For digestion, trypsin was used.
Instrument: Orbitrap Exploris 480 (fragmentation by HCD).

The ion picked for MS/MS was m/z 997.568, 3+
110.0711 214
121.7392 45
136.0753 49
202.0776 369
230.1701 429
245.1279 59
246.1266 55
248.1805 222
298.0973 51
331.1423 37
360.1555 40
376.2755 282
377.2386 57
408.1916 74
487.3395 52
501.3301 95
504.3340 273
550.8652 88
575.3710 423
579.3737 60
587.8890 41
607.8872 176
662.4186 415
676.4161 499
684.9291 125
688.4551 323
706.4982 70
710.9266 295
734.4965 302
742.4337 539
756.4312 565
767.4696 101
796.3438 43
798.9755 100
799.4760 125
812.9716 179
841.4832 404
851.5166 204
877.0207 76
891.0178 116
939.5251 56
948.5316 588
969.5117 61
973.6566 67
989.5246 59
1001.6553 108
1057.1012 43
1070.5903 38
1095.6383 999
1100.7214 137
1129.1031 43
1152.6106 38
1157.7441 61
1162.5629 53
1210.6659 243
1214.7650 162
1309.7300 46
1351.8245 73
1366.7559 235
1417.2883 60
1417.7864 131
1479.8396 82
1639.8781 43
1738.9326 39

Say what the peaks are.
y1 (376.28); y2 (504.33); y3 (575.37); y4 (688.46); y5 (851.52); y7 (1095.64); y8 (1210.67); y9 (1309.73); y10 (1366.76); y11 (1479.84); y12 (1639.88); y19^2 (1129.10); b1 (377.24); b2 (734.50); b5 (1001.66); b5^2 (501.33); b6 (1100.72); b6^2 (550.87); b7 (1157.74); b7^2 (579.37); b8 (1214.77); b8^2 (607.89); b9 (1351.82); b9^2 (676.42); b10^2 (756.43); b11^2 (812.97); b12^2 (841.48); b13^2 (891.02); b14^2 (948.53); b16^2 (1070.59); b14-H2O^2 (939.53); a2 (706.50); a5 (973.66); int PF (245.13); int HC[+57.0215] (298.10); int C[+57.0215]IG (331.14); int DPF (360.16); int PFY (408.19); immonium H (110.07); immonium Y (136.08); whole tag (230.17)

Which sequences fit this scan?
[+229.1629]-FK[+229.1629]PGLVGGHC[+57.0215]IGVDPFYLAQK[+229.1629] - almost certain

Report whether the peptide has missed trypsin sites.
It has none.